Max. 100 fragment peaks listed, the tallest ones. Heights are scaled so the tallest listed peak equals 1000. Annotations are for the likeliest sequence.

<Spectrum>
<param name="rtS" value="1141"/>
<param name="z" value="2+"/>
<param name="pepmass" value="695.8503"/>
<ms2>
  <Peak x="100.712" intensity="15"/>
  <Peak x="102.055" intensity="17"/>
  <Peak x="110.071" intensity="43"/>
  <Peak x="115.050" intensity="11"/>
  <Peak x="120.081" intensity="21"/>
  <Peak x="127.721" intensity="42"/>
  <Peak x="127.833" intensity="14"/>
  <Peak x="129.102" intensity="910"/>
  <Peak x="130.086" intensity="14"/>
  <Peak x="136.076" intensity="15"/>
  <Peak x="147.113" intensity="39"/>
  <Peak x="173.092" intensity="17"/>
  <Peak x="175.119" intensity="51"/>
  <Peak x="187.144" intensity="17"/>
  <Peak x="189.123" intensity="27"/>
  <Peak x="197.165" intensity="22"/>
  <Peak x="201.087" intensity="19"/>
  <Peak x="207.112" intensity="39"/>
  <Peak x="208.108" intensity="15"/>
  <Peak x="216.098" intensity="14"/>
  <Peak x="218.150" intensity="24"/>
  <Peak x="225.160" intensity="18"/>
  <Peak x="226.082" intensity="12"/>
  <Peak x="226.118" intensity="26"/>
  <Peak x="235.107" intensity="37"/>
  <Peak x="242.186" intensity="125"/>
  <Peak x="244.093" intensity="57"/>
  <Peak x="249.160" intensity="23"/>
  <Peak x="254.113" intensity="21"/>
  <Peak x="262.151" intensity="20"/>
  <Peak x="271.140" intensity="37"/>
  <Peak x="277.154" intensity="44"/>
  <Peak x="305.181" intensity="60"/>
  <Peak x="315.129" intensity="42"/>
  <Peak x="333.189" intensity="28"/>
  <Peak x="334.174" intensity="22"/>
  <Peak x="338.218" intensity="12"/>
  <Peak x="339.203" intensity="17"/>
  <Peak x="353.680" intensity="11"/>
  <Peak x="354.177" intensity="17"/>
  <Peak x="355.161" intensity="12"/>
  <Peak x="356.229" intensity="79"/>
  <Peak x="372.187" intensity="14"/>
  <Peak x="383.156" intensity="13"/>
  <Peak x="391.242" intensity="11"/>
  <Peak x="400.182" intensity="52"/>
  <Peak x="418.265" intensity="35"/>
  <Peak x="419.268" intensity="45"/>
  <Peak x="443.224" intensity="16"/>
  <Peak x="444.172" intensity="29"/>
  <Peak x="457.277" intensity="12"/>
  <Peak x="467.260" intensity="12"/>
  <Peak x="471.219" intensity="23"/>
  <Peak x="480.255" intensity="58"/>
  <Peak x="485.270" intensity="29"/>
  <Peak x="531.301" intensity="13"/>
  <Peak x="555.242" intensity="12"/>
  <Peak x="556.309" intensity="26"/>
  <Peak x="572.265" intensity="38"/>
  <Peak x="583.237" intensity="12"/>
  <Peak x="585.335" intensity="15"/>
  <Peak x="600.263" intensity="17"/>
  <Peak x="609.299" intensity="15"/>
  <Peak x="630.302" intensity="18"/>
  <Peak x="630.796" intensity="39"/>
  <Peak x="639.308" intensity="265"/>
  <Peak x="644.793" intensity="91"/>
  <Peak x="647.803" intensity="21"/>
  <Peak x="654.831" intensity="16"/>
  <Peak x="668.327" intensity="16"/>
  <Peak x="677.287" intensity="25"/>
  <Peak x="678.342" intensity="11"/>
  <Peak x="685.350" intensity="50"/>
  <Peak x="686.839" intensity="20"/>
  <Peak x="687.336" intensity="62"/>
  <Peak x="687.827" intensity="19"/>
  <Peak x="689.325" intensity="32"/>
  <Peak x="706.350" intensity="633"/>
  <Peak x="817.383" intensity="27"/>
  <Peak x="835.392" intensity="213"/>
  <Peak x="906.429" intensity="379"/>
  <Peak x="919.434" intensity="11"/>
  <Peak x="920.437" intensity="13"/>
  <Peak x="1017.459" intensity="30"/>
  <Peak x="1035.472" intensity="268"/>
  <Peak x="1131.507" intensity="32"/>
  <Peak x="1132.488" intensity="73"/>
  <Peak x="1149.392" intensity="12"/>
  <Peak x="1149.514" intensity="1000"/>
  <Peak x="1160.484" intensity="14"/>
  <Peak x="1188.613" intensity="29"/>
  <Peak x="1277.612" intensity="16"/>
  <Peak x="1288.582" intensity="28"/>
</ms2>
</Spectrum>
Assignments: 175.119: y1; 262.151: y2; 333.189: y3; 480.255: y4; 609.299: y5; 706.350: y6; 353.680: y6(2+); 835.392: y7; 906.429: y8; 1035.472: y9; 1149.514: y10; 1277.612: y11; 639.308: y11(2+); 242.186: b2; 356.229: b3; 485.270: b4; 556.309: b5; 685.350: b6; 689.325: y6-17; 817.383: y7-18; 1017.459: y9-18; 1131.507: y10-18; 1132.488: y10-17; 630.302: y11-18(2+); 630.796: y11-17(2+); 225.160: b2-17; 338.218: b3-18; 339.203: b3-17; 467.260: b4-18; 668.327: b6-17; 334.174: b6-18(2+); 457.277: a4; 686.839: p-18(2+); 687.336: p-17(2+); 173.092: int(EA-28); 201.087: int(EA); 216.098: int(NE-28); 226.082: int(NE-18); 244.093: int(NE); 315.129: int(NEA); 354.177: int(KNE-18); 372.187: int(KNE); 443.224: int(KNEA); 444.172: int(NEAE); 102.055: Imm-E; 120.081: Imm-F
Best hit: IKNEAEPEFASR
Assignment confidence: very strong, 99%
Mods: none; Chemical formula: C60H95N17O21; Monoisotopic mass: 1389.6888 Da; Intensity explained: 66%; Bond coverage: 11 of 11; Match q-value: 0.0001; Source protein: Dystrophin (DMD, P11532)

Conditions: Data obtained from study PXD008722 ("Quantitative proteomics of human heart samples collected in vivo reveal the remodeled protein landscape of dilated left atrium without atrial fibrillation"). Sample from Homo sapiens. Sample details: material: right atrium biopsy; clinical group: mitral valve regurgitation; fraction: 2. Protease used: trypsin. MS/MS on Q Exactive, fragmentation by HCD.